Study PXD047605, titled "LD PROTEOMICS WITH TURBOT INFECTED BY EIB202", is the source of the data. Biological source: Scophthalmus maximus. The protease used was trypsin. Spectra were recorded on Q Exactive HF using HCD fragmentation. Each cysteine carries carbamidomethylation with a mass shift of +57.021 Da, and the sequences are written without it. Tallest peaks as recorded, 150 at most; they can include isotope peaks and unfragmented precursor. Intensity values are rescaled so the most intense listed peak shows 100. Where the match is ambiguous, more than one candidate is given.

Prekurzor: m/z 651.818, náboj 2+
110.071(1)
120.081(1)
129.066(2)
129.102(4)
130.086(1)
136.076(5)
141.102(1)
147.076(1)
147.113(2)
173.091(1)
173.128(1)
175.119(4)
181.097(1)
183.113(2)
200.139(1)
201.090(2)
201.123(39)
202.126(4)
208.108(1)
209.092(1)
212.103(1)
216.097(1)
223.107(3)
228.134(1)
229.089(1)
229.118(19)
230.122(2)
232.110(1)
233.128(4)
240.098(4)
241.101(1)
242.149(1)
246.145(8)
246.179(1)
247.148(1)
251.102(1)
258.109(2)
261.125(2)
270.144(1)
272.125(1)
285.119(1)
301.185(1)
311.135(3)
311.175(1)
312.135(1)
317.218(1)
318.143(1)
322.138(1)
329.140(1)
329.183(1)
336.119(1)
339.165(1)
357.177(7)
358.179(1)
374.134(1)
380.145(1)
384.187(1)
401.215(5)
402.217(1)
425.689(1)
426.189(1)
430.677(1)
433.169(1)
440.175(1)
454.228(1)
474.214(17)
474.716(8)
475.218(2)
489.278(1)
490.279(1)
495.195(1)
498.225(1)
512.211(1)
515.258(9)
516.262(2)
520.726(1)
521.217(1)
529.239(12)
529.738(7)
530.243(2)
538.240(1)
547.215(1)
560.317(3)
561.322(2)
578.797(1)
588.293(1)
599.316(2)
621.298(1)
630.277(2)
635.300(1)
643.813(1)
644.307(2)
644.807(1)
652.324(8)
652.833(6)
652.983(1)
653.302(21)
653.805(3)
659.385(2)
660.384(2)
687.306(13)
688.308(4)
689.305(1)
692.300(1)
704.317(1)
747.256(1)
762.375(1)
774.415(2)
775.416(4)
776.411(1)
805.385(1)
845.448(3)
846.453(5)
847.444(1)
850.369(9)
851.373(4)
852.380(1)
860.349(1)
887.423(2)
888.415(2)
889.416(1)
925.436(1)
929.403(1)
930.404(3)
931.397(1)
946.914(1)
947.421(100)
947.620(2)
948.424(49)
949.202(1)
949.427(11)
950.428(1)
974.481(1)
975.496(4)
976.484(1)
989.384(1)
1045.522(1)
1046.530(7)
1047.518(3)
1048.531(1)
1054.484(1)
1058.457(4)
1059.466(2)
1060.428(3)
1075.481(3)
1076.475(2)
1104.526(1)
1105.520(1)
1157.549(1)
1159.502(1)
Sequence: EQAEADVASLNR (confidence 0.90)
Modified residues: none
Formula: C52H87N17O22
Calculated mass: 1301.6212 Da
Intensity explained: 5%
Order not shown by the fragments: E1-Q2, S9-N11
Ion assignments: 175.119 -> y1 | 489.278 -> y4 | 560.317 -> y5 | 659.385 -> y6 | 774.415 -> y7 | 845.448 -> y8 | 974.481 -> y9 | 1045.522 -> y10 | 258.109 -> b2 | 240.098 -> b2-18 | 311.135 -> b3-18 | 440.175 -> b4-18 | 241.101 -> b2-18 13C